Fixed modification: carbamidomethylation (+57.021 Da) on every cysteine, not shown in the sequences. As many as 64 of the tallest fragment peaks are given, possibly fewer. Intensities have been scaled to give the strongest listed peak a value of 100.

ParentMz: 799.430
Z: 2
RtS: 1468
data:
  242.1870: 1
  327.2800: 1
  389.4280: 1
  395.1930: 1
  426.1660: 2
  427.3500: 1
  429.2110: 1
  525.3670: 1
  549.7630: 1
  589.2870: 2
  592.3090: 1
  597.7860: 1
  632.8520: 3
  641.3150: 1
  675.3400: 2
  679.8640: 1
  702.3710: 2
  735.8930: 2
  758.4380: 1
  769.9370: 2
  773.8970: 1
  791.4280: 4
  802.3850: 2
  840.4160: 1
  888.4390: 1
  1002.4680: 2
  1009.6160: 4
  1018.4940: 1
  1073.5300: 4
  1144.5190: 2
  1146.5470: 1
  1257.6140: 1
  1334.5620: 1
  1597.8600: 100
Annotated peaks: {"758.4380": "y6", "632.8520": "y10²⁺", "840.4160": "b7"}
Candidates:
- MTTQQLHEQILQK	0.60
Precursor neutral mass: 1596.845 Da

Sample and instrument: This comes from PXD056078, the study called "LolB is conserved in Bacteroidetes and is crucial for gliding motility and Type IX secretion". The origin of the sample is Flavobacterium johnsoniae. enzyme=trypsin. Data were collected on timsTOF Pro.